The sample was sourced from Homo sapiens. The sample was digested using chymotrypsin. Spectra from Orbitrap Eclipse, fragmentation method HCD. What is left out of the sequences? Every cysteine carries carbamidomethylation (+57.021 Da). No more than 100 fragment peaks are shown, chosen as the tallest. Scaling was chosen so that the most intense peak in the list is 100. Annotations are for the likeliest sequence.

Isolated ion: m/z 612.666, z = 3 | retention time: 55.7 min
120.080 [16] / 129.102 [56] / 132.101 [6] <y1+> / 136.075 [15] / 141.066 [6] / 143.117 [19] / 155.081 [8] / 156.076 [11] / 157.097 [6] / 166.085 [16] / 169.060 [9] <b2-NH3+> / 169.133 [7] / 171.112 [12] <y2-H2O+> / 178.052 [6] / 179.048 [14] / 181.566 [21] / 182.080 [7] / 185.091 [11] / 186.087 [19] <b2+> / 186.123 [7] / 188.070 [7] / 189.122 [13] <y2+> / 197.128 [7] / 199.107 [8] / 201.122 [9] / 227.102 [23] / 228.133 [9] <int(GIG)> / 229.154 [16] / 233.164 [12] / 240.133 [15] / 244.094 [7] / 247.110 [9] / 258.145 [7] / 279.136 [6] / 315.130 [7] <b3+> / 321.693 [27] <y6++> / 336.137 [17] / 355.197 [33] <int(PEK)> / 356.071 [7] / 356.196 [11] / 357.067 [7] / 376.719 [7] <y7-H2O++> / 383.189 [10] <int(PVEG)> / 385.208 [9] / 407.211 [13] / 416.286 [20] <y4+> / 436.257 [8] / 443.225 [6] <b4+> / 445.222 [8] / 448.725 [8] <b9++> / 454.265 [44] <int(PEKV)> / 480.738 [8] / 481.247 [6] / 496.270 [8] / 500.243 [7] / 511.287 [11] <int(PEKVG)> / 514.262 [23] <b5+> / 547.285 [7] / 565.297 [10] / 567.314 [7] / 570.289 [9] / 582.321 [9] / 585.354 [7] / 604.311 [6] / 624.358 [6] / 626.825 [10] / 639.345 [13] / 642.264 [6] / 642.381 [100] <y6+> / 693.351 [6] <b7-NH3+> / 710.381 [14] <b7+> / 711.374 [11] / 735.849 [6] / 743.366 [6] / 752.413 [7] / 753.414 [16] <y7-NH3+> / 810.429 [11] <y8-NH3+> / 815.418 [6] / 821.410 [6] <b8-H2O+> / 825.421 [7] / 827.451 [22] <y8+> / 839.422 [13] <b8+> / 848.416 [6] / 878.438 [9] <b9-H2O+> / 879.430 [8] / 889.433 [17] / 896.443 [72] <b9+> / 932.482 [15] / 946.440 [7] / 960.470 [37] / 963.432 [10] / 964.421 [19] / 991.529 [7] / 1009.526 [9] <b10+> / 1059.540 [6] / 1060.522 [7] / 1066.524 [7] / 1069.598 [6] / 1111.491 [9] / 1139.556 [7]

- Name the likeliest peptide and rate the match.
  ANEKAPVEGIGQPEKVGL
Confidence: near certain, 99%

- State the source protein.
  SPRY domain-containing protein 4 (SPRYD4, Q8WW59), residues 136 to 153.

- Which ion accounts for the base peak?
  That peak, m/z 642.381, is y6+: the last 6 residues (PEKVGL), charge 1+.